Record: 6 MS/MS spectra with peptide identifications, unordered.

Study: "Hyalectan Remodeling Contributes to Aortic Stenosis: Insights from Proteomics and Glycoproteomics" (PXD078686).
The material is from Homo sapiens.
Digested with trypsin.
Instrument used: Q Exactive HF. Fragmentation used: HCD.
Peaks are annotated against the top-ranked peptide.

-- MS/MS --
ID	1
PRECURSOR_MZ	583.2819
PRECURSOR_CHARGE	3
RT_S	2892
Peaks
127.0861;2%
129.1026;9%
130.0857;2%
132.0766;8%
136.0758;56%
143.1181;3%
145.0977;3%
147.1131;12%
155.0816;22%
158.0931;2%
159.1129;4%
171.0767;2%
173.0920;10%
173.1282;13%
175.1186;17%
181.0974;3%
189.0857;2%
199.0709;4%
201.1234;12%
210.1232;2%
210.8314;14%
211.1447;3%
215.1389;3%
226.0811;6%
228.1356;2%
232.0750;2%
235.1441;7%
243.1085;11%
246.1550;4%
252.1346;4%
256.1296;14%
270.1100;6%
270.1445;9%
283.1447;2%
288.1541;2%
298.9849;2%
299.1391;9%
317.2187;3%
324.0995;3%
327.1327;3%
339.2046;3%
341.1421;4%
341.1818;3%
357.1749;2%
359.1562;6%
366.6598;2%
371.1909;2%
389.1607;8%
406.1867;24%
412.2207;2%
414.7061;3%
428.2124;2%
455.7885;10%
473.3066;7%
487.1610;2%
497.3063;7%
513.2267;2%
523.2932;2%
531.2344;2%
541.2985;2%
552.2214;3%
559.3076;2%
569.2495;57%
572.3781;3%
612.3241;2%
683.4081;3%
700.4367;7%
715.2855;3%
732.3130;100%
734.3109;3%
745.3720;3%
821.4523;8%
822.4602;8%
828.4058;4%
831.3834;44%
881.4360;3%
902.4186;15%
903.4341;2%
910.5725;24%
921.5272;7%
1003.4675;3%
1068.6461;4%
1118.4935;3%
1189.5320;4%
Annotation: 175.1186 -> y1 +R; 246.1550 -> y2 +A; 406.1867 -> y3 +C[Carbamidomethyl]; 569.2495 -> y4 +Y; 732.3130 -> y5 +Y; 366.6598 -> y5++; 831.3834 -> y6 +V; 902.4186 -> y7 +A; 1003.4675 -> y8 +T; 1118.4935 -> y9 +D; 1189.5320 -> y10 +A; 201.1234 -> b2 +LS; 288.1541 -> b3 +S; 559.3076 -> b6 +VTA; 745.3720 -> b8 +AD; 158.0931 -> y1-NH3; 389.1607 -> y3-NH3; 552.2214 -> y4-NH3; 715.2855 -> y5-NH3; 270.1445 -> b3-H2O; 541.2985 -> b6-H2O; 828.4058 -> b9-H2O; 173.1282 -> a2; 145.0977 -> internal TA-CO; 155.0816 -> internal TA-H2O; 173.0920 -> internal TA; 232.0750 -> internal C[Carbamidomethyl]A; 299.1391 -> internal YY-CO; 324.0995 -> internal YC[Carbamidomethyl]; 327.1327 -> internal YY; 359.1562 -> internal TAAD; 487.1610 -> internal YYC[Carbamidomethyl]; 136.0758 -> imm(Y)
Possible peptides:
  LSSVTAADTAVYYC[Carbamidomethyl]AR (0.99)

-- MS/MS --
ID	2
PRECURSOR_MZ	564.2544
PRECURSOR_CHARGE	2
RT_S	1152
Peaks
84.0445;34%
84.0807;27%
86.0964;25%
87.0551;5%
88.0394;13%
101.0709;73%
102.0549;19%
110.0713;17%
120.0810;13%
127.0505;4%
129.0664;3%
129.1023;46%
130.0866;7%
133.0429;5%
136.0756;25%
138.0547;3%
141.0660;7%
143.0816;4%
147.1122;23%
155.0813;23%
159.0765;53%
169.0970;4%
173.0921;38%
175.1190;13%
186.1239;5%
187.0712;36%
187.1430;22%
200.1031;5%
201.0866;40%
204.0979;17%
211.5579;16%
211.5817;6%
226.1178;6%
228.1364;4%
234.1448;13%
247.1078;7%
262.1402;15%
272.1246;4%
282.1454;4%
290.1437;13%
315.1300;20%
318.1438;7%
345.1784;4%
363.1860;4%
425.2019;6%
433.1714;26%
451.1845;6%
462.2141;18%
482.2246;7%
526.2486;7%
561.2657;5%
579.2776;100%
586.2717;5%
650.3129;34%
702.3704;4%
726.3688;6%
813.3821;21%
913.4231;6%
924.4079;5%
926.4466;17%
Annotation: 147.1122 -> y1 +K; 262.1402 -> y2 +D; 425.2019 -> y3 +Y; 482.2246 -> y4 +G; 579.2776 -> y5 +P; 290.1437 -> y5++; 650.3129 -> y6 +A; 813.3821 -> y7 +Y; 187.0712 -> b2 +DA; 315.1300 -> b3 +Q; 129.1023 -> y1-H2O; 130.0866 -> y1-NH3; 561.2657 -> y5-H2O; 924.4079 -> y8-NH3; 462.2141 -> y8-H2O++; 88.0394 -> a1; 159.0765 -> a2; 226.1178 -> internal APG; 318.1438 -> internal PGY; 433.1714 -> internal PGYD; 84.0445 -> imm(Q-NH3); 84.0807 -> imm(K-NH3); 101.0709 -> imm(Q); 136.0756 -> imm(Y)
Possible peptides:
  DAQYAPGYDK (0.99)
Source protein: Complement factor B (CFB, P00751) | Location: 659-668

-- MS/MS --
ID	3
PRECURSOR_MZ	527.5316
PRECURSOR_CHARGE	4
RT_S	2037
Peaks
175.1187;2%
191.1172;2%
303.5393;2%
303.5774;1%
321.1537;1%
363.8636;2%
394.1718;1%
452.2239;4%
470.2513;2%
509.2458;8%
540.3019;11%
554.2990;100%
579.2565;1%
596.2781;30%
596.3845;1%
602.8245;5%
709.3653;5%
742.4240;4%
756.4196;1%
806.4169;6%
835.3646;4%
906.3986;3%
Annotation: 175.1187 -> y1 +R; 452.2239 -> y4 +GGY; 509.2458 -> y5 +G; 596.2781 -> y6 +S; 709.3653 -> y7 +I; 806.4169 -> y8 +P; 470.2513 -> b8++; 554.2990 -> b10++ +PA; 602.8245 -> b11++ +P; 756.4196 -> b14++ +PPI; 321.1537 -> y2-NH3; 579.2565 -> y6-NH3
Possible peptides:
  REEAPSLRPAPPPISGGGYR (0.90)
Source protein: Fibrinogen beta chain (FGB, P02675) | Location: 53-72

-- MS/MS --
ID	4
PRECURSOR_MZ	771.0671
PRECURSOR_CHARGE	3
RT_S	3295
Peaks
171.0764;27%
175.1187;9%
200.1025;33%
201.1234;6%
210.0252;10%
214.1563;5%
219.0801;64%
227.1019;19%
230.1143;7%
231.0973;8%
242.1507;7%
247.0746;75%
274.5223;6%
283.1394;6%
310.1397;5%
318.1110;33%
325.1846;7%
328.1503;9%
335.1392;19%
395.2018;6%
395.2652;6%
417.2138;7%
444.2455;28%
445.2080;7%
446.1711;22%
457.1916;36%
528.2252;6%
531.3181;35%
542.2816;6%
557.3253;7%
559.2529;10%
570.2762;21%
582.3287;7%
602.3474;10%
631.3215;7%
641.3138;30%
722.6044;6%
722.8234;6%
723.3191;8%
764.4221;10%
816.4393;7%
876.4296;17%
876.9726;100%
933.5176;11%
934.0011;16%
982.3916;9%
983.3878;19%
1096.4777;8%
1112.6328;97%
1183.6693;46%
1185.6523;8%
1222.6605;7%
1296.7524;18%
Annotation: 531.3181 -> y5; 602.3474 -> y6 +A; 816.4393 -> y8 +DV; 1112.6328 -> y11 +PAK; 1183.6693 -> y12 +A; 1296.7524 -> y13 +I; 876.9726 -> y17++; 933.5176 -> y18++ +L; 247.0746 -> b2 +DM; 318.1110 -> b3 +A; 446.1711 -> b4 +Q; 559.2529 -> b5 +L; 219.0801 -> a2; 200.1025 -> internal AQ; 201.1234 -> internal TV; 214.1563 -> internal QL-CO; 227.1019 -> internal PE; 231.0973 -> internal ET; 242.1507 -> internal QL; 310.1397 -> internal PET-H2O; 328.1503 -> internal PET; 457.1916 -> internal PETE; 570.2762 -> internal PETEI; 582.3287 -> internal PAKDVA; 641.3138 -> internal PETEIA
Possible peptides:
  DMAQLPETEIAPAKDVAPSTVK (0.90)
Source protein: Microtubule-associated protein 4 (MAP4, P27816) | Location: 477-498

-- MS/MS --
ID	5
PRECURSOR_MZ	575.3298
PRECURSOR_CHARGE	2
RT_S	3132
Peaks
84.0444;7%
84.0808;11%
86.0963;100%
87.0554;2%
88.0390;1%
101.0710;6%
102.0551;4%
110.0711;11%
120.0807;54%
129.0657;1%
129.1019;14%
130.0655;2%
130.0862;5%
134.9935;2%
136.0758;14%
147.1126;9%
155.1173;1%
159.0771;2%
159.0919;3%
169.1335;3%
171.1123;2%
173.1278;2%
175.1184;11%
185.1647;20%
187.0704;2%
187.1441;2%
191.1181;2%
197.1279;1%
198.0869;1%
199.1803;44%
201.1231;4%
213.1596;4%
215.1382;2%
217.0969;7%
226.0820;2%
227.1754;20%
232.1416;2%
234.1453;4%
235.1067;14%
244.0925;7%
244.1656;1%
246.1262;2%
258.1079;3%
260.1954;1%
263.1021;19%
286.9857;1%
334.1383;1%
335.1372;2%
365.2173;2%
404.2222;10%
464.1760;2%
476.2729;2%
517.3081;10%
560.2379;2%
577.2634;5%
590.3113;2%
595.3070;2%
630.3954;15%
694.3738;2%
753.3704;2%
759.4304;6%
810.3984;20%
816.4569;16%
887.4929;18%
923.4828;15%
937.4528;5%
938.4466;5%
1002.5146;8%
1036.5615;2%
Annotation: 147.1126 -> y1 +K; 234.1453 -> y2 +S; 476.2729 -> y4 +EI; 590.3113 -> y5 +N; 753.3704 -> y6 +Y; 810.3984 -> y7 +G; 923.4828 -> y8 +L; 1036.5615 -> y9 +L; 227.1754 -> b2 +LL; 129.1019 -> y1-H2O; 130.0862 -> y1-NH3; 199.1803 -> a2; 171.1123 -> internal LG; 173.1278 -> internal IS-CO; 201.1231 -> internal IS; 226.0820 -> internal NE-H2O; 244.0925 -> internal NE; 335.1372 -> internal GYN; 464.1760 -> internal GYNE; 84.0444 -> imm(E-H2O); 84.0808 -> imm(K-NH3); 86.0963 -> imm(L/I); 87.0554 -> imm(N); 102.0551 -> imm(E); 136.0758 -> imm(Y)
Possible peptides:
  LLLGYNEISK (0.99)
Source protein: Osteomodulin (OMD, Q99983) | Location: 167-176
Further peaks fit a co-eluting peptide: FDAGELITQR/2 at m/z 575.30, with 175.1184 -> y1; 263.1021 -> b2; 334.1383 -> b3; 404.2222 -> y3; 517.3081 -> y4; 630.3954 -> y5; 759.4304 -> y6; 816.4569 -> y7; 887.4929 -> y8; 1002.5146 -> y9

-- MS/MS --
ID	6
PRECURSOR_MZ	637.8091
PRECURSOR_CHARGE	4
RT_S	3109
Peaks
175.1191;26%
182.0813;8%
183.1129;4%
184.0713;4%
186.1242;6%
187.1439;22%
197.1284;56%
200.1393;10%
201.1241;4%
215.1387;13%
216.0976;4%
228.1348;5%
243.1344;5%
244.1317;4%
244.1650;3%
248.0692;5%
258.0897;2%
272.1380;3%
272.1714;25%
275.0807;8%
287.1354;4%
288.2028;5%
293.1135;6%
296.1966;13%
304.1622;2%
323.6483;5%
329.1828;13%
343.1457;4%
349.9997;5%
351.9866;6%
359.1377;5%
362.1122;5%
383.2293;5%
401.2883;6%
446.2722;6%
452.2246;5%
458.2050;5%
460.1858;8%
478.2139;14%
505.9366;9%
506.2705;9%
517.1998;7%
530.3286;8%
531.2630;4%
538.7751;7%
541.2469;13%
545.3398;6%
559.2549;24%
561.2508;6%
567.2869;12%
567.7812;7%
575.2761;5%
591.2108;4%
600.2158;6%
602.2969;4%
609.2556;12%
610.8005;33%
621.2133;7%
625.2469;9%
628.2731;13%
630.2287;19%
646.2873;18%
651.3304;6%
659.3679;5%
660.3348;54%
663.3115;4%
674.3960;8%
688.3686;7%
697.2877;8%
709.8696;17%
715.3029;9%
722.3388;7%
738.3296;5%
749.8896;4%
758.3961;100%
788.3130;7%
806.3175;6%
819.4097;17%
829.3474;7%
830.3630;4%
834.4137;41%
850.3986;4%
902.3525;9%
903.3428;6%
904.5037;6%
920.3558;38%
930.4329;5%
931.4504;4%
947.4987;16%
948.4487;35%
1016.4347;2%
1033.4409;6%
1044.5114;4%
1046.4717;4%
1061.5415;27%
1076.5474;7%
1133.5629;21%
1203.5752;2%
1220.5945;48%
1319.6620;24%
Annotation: 175.1191 -> y1 +R; 288.2028 -> y2 +I; 401.2883 -> y3 +I; 530.3286 -> y4 +E; 659.3679 -> y5 +E; 819.4097 -> y6 +C[Carbamidomethyl]; 948.4487 -> y7 +E; 1076.5474 -> y8 +K; 538.7751 -> y8++; 1133.5629 -> y9 +G; 567.2869 -> y9++; 1220.5945 -> y10 +S; 610.8005 -> y10++; 1319.6620 -> y11 +V; 660.3348 -> y11++; 709.8696 -> y12++ +V; 758.3961 -> y13++ +P; 505.9366 -> y13+++; 359.1377 -> b3 +TPC[Carbamidomethyl]; 460.1858 -> b4 +T; 559.2549 -> b5 +V; 646.2873 -> b6 +S; 806.3175 -> b7 +C[Carbamidomethyl]; 920.3558 -> b8 +N; 1033.4409 -> b9 +I; 930.4329 -> y7-H2O; 1203.5752 -> y10-NH3; 651.3304 -> y11-H2O++; 749.8896 -> y13-NH3++; 541.2469 -> b5-H2O; 628.2731 -> b6-H2O; 788.3130 -> b7-H2O; 902.3525 -> b8-H2O; 903.3428 -> b8-NH3; 531.2630 -> a5; 183.1129 -> internal TV-H2O; 186.1242 -> internal GK; 197.1284 -> internal PV; 200.1393 -> internal NI-CO; 201.1241 -> internal TV; 228.1348 -> internal NI; 243.1344 -> internal EI; 244.1317 -> internal VSG; 248.0692 -> internal SC[Carbamidomethyl]; 258.0897 -> internal PC[Carbamidomethyl]; 275.0807 -> internal C[Carbamidomethyl]N; 296.1966 -> internal PVV; 362.1122 -> internal SC[Carbamidomethyl]N; 383.2293 -> internal PVVS; 458.2050 -> internal PC[Carbamidomethyl]TV; 506.2705 -> y13+++ 13C
Possible peptides:
  TPC[Carbamidomethyl]TVSC[Carbamidomethyl]NIPVVSGKEC[Carbamidomethyl]EEIIR (0.99)
Source protein: Fibrinogen beta chain (FGB, P02675) | Location: 225-246
Further peaks fit a co-eluting peptide: TLNIC[Carbamidomethyl]EVGTIR/2 at m/z 638.34, with 215.1387 -> b2; 329.1828 -> b3; 446.2722 -> y4; 545.3398 -> y5; 602.2969 -> b5; 834.4137 -> y7; 947.4987 -> y8; 1061.5415 -> y9